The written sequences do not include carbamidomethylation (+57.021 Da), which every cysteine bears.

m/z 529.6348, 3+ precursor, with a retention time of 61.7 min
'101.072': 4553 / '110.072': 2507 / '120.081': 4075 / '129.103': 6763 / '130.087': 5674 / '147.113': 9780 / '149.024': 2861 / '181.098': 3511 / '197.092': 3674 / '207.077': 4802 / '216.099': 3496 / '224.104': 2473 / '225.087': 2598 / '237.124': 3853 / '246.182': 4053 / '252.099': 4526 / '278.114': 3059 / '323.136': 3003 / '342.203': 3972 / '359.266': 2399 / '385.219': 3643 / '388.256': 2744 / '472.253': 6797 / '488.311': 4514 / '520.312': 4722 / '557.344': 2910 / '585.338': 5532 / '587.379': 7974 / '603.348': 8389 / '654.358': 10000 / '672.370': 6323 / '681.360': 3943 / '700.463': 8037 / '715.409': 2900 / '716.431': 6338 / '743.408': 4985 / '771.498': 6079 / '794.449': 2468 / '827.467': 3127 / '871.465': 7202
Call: RIDSLSAQLSQLQK
Probability: 0.99
Monoisotopic mass: 1585.8788 Da; Explained intensity: 53%; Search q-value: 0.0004; Organism: Homo sapiens; Observed mass: 1585.883 Da
Peak annotations: 654.358 b6-H2O, 147.113 y1, 603.348 y5, 871.465 b8, 472.253 b4, 129.103 y1-H2O, 716.431 y6, 672.370 b6, 130.087 y1-NH3, 585.338 b5, 743.408 b7, 101.072 imm Q, 385.219 b3, 216.099 internal SQ, 827.467 y7-NH3, 557.344 a5, 715.409 a7, 388.256 y3

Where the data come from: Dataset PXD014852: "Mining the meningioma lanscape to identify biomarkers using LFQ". The biological material was derived from Homo sapiens. Sample details: material: brain tumor tissue; clinical group: meningioma. Digestion enzyme: trypsin. The instrument in this experiment was Q Exactive; ions were fragmented by HCD.